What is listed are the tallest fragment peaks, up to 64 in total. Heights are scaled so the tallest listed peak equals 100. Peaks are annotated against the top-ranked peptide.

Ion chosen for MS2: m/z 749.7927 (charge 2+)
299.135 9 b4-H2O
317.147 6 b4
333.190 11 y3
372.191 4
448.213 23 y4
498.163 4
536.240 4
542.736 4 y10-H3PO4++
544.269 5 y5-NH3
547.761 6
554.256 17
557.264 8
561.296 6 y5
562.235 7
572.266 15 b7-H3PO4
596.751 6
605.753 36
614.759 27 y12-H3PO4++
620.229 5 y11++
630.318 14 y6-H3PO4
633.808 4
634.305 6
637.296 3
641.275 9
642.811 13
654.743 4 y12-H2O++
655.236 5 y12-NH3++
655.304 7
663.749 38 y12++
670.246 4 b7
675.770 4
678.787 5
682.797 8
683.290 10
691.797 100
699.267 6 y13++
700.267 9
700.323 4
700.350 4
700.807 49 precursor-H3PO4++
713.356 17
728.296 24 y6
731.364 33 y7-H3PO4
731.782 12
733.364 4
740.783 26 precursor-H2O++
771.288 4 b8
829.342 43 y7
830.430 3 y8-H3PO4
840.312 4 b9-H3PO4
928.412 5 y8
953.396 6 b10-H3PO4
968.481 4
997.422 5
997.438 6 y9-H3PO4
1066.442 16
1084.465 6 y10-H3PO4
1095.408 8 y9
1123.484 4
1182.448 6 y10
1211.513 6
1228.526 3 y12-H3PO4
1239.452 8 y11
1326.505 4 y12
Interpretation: TASGSS[Phospho]VTS[Phospho]LDGTR
Chance of being right: 98%
Lower-ranked matches: none found
Theoretical neutral mass: 1497.5749 Da | Error: -2.7 ppm | Intensity explained: 55% | Cleavages seen: 11 of 13 | Protein's organism: Homo sapiens | Precursor neutral mass: 1497.571 Da | Stretches of unproven order: G12-R14

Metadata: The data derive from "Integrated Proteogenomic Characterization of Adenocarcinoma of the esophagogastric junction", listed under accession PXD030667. Sampled organism(s): Homo sapiens. Peptides were produced with trypsin as the protease. The measurements were made on autoflex.